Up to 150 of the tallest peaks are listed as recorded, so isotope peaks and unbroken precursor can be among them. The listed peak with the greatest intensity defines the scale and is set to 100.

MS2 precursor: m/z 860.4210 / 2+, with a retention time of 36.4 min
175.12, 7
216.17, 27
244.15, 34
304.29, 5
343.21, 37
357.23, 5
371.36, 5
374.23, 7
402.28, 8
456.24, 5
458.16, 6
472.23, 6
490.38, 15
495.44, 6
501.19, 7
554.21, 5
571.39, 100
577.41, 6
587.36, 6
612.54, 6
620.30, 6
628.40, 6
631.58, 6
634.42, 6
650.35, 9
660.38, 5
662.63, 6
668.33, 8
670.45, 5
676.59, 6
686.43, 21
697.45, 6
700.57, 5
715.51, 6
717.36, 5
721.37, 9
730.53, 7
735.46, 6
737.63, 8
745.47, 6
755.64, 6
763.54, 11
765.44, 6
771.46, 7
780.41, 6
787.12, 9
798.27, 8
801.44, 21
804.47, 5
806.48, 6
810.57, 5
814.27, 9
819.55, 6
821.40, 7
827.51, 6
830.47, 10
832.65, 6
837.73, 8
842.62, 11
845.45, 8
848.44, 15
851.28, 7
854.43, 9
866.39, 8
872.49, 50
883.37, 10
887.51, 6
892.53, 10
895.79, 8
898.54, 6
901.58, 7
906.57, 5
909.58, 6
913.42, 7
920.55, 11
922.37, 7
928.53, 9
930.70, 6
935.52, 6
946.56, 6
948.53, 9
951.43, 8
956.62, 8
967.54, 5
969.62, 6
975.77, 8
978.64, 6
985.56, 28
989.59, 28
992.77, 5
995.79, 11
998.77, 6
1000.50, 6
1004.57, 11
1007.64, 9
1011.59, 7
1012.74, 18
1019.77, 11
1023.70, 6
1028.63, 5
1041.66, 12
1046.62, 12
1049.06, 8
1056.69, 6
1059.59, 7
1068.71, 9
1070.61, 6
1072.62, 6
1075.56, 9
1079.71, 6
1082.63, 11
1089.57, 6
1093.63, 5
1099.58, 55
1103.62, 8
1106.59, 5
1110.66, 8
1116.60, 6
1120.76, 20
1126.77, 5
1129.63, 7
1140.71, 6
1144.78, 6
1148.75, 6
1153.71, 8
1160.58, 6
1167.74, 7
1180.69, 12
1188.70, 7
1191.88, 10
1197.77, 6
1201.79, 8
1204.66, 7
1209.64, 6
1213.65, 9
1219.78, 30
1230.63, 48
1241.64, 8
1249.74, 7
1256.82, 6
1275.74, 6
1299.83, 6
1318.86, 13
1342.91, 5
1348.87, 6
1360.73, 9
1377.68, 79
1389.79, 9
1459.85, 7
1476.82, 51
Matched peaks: 175.12 y1+, 304.29 y2+, 571.39 y5+, 686.43 y6+, 801.44 y7+, 872.49 y8+, 985.56 y9+, 1099.58 y10+, 1230.63 y11+, 1377.68 y12+, 1476.82 y13+, 244.15 b2+, 343.21 b3+, 490.38 b4+, 735.46 b6+, 848.44 b7+, 854.43 y8-H2O+, 967.54 y9-H2O+, 1082.63 y10-NH3+, 1213.65 y11-NH3+, 1360.73 y12-NH3+, 472.23 b4-H2O+, 717.36 b6-H2O+, 830.47 b7-H2O+, 901.58 b8-H2O+, 216.17 a2+
Suggested sequence: [Carbamidomethyl]-SVVFMNLADDPAVER, 0.70

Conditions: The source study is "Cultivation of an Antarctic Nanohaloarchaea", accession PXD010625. Sample details: run type: fraction series; organism: Candidatus Nanohaloarchaeum antarcticus with Halorubrum lacusprofundi (enrichment co-culture); material: cells (whole cell protein extract); extract: SDS-PAGE gel slice, in-gel trypsin digest; fraction: gel slice 52-95 kDa. Protease used: trypsin. The experiment used Orbitrap Fusion Lumos as its mass spectrometer. Expect fragment mass errors of up to 0.5 m/z.